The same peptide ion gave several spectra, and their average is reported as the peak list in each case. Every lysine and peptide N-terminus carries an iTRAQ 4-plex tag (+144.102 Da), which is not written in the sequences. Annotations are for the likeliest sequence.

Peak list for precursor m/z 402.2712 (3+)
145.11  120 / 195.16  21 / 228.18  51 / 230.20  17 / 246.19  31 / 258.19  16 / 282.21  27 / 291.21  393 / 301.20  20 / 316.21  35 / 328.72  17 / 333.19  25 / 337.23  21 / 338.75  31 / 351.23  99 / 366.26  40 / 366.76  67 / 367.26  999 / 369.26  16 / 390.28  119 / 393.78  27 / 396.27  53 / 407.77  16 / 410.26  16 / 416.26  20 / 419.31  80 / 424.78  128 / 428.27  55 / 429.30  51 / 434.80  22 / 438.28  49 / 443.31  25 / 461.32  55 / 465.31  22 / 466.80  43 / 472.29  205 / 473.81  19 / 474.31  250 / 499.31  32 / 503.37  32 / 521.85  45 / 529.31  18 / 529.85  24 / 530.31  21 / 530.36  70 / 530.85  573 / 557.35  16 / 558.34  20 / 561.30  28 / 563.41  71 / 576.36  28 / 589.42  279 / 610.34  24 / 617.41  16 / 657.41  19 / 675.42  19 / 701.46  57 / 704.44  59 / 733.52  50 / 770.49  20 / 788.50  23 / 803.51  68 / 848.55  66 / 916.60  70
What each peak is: 291.21 -> y1; 563.41 -> y2; 282.21 -> y2++; 338.75 -> y3++; 733.52 -> y4; 367.26 -> y4++; 848.55 -> y5; 424.78 -> y5++; 474.31 -> y6++; 258.19 -> b1; 472.29 -> b3; 529.31 -> b4; 416.26 -> y5-NH3++; 465.31 -> y6-H2O++; 230.20 -> a1; 396.27 -> prec-H2O+++; 443.31 -> internal GLK; 558.34 -> internal DGLK; 145.11 -> whole tag
Likeliest peptide: LVDGLKK [near certain, 99%]
Modifications: only the fixed ones | Calculated mass: 1203.7916 Da | Bonds covered: 6 of 6 | Order not fixed by the main ion series: none

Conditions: The analysed material came from Plasmodium falciparum. The experiment used HCD for fragmentation.